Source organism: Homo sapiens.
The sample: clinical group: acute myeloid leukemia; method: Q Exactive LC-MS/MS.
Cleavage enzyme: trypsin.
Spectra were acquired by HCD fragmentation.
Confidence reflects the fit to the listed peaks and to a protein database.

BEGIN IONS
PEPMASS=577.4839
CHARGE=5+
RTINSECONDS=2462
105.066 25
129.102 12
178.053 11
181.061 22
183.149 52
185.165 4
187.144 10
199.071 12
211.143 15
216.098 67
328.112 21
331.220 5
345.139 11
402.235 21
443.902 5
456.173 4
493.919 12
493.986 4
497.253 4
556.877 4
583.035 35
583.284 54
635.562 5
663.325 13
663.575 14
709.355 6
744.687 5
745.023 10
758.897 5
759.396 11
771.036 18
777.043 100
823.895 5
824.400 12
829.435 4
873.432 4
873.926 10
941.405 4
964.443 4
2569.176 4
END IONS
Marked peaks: {"y4": 402.235, "y9": 829.435, "y13+++": 443.902, "y16++ +SDD": 823.895, "y17++ +V": 873.432, "y21+++": 744.687, "y22+++ +P": 777.043, "b2 +SQ": 216.098, "b3 +E": 345.139, "y1-H2O": 129.102, "b2-NH3": 199.071, "b3-NH3": 328.112, "internal-PDDQ": 456.173, "y21+++ 13C": 745.023}
Hits:
- SQEPIPDDQKVSDDDKEKGEGALPTGK, 0.90
Modified residues: none; Share of listed intensity explained: 44%; Cleavages seen: 9 of 26; Precursor neutral mass: 2882.383 Da; Order not fixed by the main ion series: S1-Q2, P4-I5, D7-K10, S12-D14, D15-K18, G19-L23, P24-K27